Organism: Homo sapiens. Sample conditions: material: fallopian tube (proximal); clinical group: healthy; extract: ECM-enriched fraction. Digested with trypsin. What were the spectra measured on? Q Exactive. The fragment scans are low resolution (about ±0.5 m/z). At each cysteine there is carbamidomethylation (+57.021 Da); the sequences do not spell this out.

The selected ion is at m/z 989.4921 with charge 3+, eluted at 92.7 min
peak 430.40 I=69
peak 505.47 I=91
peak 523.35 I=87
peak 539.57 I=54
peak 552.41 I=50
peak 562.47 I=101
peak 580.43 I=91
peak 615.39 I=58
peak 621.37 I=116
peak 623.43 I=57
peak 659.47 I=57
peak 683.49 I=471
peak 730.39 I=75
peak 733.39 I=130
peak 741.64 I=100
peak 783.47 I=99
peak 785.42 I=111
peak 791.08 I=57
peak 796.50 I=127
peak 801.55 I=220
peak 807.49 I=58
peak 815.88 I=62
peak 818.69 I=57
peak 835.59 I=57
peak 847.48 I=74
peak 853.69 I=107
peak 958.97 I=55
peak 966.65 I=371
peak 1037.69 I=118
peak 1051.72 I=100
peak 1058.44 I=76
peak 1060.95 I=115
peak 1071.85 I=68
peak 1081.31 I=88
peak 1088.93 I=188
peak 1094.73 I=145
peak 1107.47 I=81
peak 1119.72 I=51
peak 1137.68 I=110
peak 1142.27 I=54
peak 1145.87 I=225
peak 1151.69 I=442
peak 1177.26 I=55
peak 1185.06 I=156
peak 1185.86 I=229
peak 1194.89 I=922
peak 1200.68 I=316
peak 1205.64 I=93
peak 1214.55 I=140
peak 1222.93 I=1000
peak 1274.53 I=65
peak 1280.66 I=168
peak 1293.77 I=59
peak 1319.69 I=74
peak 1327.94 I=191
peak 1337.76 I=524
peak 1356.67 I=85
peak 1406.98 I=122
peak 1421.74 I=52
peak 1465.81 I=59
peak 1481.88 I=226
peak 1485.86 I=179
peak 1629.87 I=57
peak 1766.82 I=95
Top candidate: GPTGPIGPP(+15.99)GP(+15.99)AGQP(+15.99)GDKGEGGAP(+15.99)GLP(+15.99)GIAGPR [55%]; else GPTGPIGP(+15.99)P(+15.99)GPAGQP(+15.99)GDKGEGGAP(+15.99)GLP(+15.99)GIAGPR [10%]; else another sequence or form [35%]
Localization is not certain.
Neutral mass: 2965.454 Da
Labelled peaks for the first candidate: 505.47 = b6-H2O, 523.35 = b6, 562.47 = b7-H2O, 580.43 = b7, 659.47 = b8-H2O, 683.49 = y7, 733.39 = y16(2+), 791.08 = y17(2+), 796.50 = y8, 847.48 = b10, 853.69 = y9, 966.65 = y10, 1037.69 = y11, 1051.72 = y23-H2O(2+), 1060.95 = y23(2+), 1094.73 = y12, 1145.87 = y25(2+), 1151.69 = y13, 1222.93 = y27(2+), 1280.66 = y14, 1327.94 = y29(2+), 1337.76 = y15, 1356.67 = y30(2+), 1406.98 = y31(2+), 1465.81 = y16, 1629.87 = b18